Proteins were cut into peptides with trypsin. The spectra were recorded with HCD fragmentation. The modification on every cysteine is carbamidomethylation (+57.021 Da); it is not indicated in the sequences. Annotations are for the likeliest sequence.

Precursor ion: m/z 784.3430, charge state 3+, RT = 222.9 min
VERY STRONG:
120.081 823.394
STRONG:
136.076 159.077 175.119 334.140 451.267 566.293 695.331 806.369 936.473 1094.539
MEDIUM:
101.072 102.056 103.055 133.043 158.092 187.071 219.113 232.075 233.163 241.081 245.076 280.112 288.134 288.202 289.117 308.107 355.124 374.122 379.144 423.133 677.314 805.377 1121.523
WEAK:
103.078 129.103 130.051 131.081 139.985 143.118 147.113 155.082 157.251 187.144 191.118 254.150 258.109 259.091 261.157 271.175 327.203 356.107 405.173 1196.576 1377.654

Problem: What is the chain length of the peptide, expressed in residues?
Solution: 20 residues long.

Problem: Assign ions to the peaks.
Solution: imm Q = 101.072; imm E = 102.056; imm F = 120.081; imm C(cam) = 133.043; imm Y = 136.076; y1-NH3 = 158.092; a2 = 159.077; y1 = 175.119; b2 = 187.071; int AF-CO = 191.118; int AF = 219.113; int AC = 232.075; int EE-H2O = 241.081; int DE = 245.076; int QE = 258.109; int EE = 259.091; y2-NH3 = 271.175; int CF-CO = 280.112; y2 = 288.202; int CF = 308.107; b3 = 334.140; int DEE-H2O = 356.107; int DEE = 374.122; int FAC = 379.144; b4 = 405.173; int CFD = 423.133; y3 = 451.267; y4 = 566.293; y5-H2O = 677.314; y5 = 695.331; y6-H2O = 805.377; y6-NH3 = 806.369; y6 = 823.394; y7 = 936.473; y9 = 1094.539; y12-H2O = 1377.654

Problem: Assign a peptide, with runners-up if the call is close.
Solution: N[Deamidated]AFACFDEEATGTIQEDYLR
P(correct): 99%

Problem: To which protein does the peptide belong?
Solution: Myosin regulatory light chain 12A (MYL12A, P19105), residues 104 to 123 (not unique: other genes encoding it, 1).

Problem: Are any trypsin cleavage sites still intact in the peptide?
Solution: The peptide contains none.

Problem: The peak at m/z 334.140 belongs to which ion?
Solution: The peak at m/z 334.140 comes from b3, that is, the first 3 residues (NAF), charge 1+.